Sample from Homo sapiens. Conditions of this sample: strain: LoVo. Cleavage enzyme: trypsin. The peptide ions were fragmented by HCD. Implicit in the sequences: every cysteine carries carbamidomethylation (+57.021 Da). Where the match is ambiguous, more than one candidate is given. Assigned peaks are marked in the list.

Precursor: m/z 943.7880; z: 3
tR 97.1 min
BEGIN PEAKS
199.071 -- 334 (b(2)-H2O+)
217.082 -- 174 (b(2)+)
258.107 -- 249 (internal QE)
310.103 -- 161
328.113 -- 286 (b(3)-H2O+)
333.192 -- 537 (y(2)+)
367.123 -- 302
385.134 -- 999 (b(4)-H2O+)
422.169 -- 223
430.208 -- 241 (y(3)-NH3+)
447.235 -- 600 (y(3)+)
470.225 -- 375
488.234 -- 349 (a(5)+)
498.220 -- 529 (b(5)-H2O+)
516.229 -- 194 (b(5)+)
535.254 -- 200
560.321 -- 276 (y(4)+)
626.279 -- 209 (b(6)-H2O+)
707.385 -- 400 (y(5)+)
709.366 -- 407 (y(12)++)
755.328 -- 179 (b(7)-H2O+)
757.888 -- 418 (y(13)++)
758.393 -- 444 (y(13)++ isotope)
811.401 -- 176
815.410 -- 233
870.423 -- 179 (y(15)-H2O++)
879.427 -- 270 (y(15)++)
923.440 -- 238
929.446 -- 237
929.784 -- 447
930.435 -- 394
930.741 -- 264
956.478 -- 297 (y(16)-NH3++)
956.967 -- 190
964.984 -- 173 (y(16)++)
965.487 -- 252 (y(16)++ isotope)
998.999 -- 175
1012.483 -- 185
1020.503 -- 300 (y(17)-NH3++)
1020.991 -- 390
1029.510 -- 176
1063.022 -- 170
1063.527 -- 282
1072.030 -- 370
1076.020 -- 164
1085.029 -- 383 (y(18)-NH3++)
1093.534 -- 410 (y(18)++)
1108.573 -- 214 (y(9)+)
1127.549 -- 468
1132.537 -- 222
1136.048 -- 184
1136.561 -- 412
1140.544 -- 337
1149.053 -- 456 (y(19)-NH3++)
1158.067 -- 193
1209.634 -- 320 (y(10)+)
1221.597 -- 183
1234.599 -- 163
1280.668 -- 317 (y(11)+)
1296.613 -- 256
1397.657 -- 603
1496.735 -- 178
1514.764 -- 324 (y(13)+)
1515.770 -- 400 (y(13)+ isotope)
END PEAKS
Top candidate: ESEGLQEQK[Carbamyl]ENPHATSNSIFINWK [very high, 99%]
Mods: carbamylation on K9
Chemical formula: C122H185N35O43
Calculated monoisotopic mass: 2828.3366 Da
Explained intensity: 57%
Bonds covered: 14 of 23
Protein match: Testis-expressed protein 10 (TEX10, Q9NXF1)
Precursor neutral mass: 2828.342 Da